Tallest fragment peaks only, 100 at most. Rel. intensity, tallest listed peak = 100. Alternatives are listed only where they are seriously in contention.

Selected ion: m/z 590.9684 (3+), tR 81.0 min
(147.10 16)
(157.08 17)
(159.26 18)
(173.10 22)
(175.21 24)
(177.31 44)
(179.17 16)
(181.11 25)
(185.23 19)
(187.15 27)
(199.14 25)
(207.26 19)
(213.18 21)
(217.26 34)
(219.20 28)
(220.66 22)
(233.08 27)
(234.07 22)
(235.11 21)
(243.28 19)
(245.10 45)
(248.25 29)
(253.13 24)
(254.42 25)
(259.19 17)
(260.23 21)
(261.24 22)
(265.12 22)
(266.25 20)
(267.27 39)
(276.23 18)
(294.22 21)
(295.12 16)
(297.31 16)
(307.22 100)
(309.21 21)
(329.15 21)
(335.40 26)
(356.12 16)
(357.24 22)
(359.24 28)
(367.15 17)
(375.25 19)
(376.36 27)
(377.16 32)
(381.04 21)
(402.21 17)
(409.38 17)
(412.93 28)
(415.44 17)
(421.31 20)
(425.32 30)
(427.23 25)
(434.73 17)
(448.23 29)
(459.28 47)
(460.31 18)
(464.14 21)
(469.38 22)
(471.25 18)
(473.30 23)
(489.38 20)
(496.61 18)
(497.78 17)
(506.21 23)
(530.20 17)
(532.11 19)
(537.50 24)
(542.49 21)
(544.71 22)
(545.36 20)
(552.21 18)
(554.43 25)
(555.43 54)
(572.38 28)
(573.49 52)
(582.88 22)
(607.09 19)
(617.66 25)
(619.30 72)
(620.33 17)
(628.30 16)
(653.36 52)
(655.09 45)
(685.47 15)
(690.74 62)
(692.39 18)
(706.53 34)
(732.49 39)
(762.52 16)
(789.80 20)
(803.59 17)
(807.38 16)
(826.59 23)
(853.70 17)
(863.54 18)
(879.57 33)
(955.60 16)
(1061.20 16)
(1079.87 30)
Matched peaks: {"y1 +K": 147.10, "y2 +T": 248.25, "y3 +S": 335.40, "y4 +I": 448.23, "y7 +ELI": 803.59, "y7 2+": 402.21, "y10 2+ +YRD": 619.30, "y11 2+ +A": 655.09, "y12 2+ +A": 690.74, "b2 +ED": 245.10, "b7 2+": 427.23, "b13 2+": 762.52, "b11-H2O 2+": 653.36, "a2": 217.26}
Interpretation: EDFAAYRDELIISTK
Confidence: very strong
Lower-ranked matches: none in contention
PTMs: none; Elemental formula: C79H123N19O27; Theoretical neutral mass: 1769.8836 Da; Precursor mass error: -0.1 ppm; Backbone bonds with an ion: 10 of 14; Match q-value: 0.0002; Measured neutral mass: 1769.883 Da; Stretches of unproven order: E1-D2, Y6-R7, E9-I11

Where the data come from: Protease used: trypsin. Fragmentation by HCD. The fragment scans are low resolution (about ±0.5 m/z).